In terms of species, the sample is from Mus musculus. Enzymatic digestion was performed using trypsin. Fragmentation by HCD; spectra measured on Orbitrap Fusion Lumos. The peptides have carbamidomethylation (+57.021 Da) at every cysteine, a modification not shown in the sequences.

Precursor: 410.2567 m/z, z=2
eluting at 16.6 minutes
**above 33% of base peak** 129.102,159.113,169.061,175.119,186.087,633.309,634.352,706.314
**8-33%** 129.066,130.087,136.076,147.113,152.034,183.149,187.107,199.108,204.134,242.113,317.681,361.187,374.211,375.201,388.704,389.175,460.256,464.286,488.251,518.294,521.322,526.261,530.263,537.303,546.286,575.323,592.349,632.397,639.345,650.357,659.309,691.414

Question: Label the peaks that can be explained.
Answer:
147.113,y1
204.134,y2
464.286,y4
592.349,y5
691.414,y6
129.102,y1-H2O
130.087,y1-NH3
187.107,y2-NH3
575.323,y5-NH3

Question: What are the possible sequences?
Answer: KVQFLGK
Confidence: 99%
Competing matches: nothing close

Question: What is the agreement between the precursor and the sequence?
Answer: Theoretical m/z 410.2580; mass error -3.1 ppm.

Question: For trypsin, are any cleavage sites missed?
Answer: Missed sites: 1, after K1.